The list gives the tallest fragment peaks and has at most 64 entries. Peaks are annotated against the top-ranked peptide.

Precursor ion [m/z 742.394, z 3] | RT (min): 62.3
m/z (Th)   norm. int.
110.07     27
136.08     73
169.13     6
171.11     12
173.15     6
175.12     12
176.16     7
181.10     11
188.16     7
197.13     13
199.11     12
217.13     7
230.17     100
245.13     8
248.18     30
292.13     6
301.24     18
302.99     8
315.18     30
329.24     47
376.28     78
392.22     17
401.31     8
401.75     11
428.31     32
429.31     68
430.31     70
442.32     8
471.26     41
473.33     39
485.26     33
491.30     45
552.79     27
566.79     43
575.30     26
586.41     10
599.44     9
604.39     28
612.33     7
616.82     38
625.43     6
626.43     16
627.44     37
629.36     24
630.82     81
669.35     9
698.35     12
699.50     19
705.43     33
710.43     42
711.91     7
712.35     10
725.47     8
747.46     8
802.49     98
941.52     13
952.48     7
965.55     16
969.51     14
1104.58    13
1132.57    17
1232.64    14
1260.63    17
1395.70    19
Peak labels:
376.28,y1 +K(tmt)
491.30,y2 +D
604.39,y3 +I
705.43,y4 +T
802.49,y5 +P
401.75,y5++
965.55,y6 +Y
629.36,b4
315.18,b4++
392.22,b6++ +GP
969.51,b7 +W
485.26,b7++
1132.57,b8 +Y
566.79,b8++
1260.63,b9 +Q
630.82,b9++
712.35,b10++ +Y
612.33,b4-NH3
669.35,b5-NH3
952.48,b7-NH3
429.31,a2
941.52,a7
1104.58,a8
1232.64,a9
171.11,PT-CO internal
181.10,PT-H2O internal
199.11,PT internal
292.13,YQ internal
136.08,Imm-Y
230.17,whole tag
Plausible peptides:
- (tmt)-ARGDGPWYQYPTIDK(tmt), probability 99%
Modifications: a TMT 6/10/11-plex tag on the N-terminus and a TMT 6/10/11-plex tag on K15; Molecular formula: C97[13C]8H155N23[15N]2O28; Calculated monoisotopic mass: 2224.1682 Da; Matched intensity: 58%; From protein: NADH dehydrogenase [ubiquinone] 1 beta subcomplex subunit 5, mitochondrial (NDUFB5, F7CB31); Residues: 217-231; Protein's organism: Equus caballus; Observed mass: 2224.160 Da; Order not fixed by the main ion series: A1-D4, G5-P6

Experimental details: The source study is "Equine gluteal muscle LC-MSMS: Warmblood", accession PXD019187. The analysed material came from Equus caballus. Conditions of this sample: strain: Warmblood; material: gluteus medius muscle; mixed groups: myofibrillar myopathy and control horses in one TMT10 set; extract: RIPA buffer protein extract, tryptic peptides. Proteolysis: trypsin. The experiment used Q Exactive HF as its mass spectrometer.